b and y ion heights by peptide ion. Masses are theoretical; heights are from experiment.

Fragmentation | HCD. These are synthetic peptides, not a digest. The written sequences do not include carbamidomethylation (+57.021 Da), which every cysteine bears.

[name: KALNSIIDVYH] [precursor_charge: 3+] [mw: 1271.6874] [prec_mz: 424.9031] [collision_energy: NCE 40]
ProductMz & rel_int & assignment \\
156.077 & 999 & y1 \\
200.139 & 30 & b2 \\
313.223 & 60 & b3 \\
319.140 & 320 & y2 \\
418.208 & 40 & y3 \\
427.266 & 30 & b4 \\
514.298 & 140 & b5 \\
533.235 & 80 & y4 \\
627.382 & 20 & b6 \\
646.320 & 40 & y5 \\

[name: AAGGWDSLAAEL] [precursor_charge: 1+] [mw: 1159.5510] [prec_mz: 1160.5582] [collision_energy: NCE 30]
ProductMz & rel_int & assignment \\
257.124 & 190 & b4 \\
443.204 & 480 & b5 \\
558.231 & 559 & b6 \\
645.263 & 769 & b7 \\
758.347 & 999 & b8 \\
829.384 & 739 & b9 \\
900.421 & 290 & b10 \\

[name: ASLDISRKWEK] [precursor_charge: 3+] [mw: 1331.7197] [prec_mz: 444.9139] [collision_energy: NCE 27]
ProductMz & rel_int & assignment \\
147.113 & 40 & y1 \\
159.076 & 130 & b2 \\
276.155 & 20 & y2 \\
417.235 & 30 & y6^2+ \\
462.235 & 20 & y3 \\
473.777 & 160 & y7^2+ \\
531.291 & 450 & y8^2+ \\
587.833 & 939 & y9^2+ \\
631.349 & 999 & y10^2+ \\
833.463 & 30 & y6 \\
946.547 & 10 & y7 \\
1061.574 & 20 & y8 \\

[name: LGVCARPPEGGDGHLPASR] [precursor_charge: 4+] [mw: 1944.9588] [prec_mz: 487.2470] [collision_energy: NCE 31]
ProductMz & rel_int & assignment \\
171.113 & 130 & b2 \\
175.119 & 90 & y1 \\
215.624 & 70 & y4^2+ \\
262.151 & 20 & y2 \\
270.181 & 40 & b3 \\
272.166 & 20 & y5^2+ \\
329.179 & 10 & b6^2+ \\
333.188 & 30 & y3 \\
340.696 & 50 & y6^2+ \\
369.206 & 70 & y7^2+ \\
426.720 & 10 & y8^2+ \\
430.241 & 999 & y4 \\
468.554 & 20 & b14^3+ \\
482.580 & 40 & y14^3+ \\
483.741 & 40 & y10^2+ \\
501.249 & 10 & b5 \\
506.259 & 90 & y15^3+ \\
543.325 & 190 & y5 \\
559.602 & 440 & y16^3+ \\
591.290 & 10 & b18^3+ \\
592.625 & 100 & y17^3+ \\
596.789 & 40 & y12^2+ \\
611.632 & 330 & y18^3+ \\
633.798 & 20 & b13^2+ \\
645.315 & 110 & y13^2+ \\
657.350 & 30 & b6 \\
680.384 & 20 & y6 \\
702.328 & 90 & b14^2+ \\
723.366 & 30 & y14^2+ \\
737.405 & 20 & y7 \\
758.884 & 70 & y15^2+ \\
838.900 & 220 & y16^2+ \\
966.475 & 10 & y10 \\

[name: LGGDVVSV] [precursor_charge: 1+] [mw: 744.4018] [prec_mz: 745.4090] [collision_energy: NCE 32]
ProductMz & rel_int & assignment \\
171.113 & 80 & b2 \\
205.118 & 120 & y2 \\
228.134 & 70 & b3 \\
304.187 & 40 & y3 \\
343.161 & 999 & b4 \\
442.230 & 869 & b5 \\
541.298 & 210 & b6 \\
628.330 & 50 & b7 \\

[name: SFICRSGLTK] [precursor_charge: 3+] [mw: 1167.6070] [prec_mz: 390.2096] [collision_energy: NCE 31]
ProductMz & rel_int & assignment \\
147.113 & 290 & y1 \\
235.108 & 140 & b2 \\
248.160 & 200 & y2 \\
331.203 & 20 & y6^2+ \\
411.219 & 440 & y7^2+ \\
418.266 & 10 & y4 \\
467.761 & 999 & y8^2+ \\
505.298 & 30 & y5 \\
541.295 & 130 & y9^2+ \\
661.399 & 50 & y6 \\
821.430 & 210 & y7 \\
934.514 & 10 & y8 \\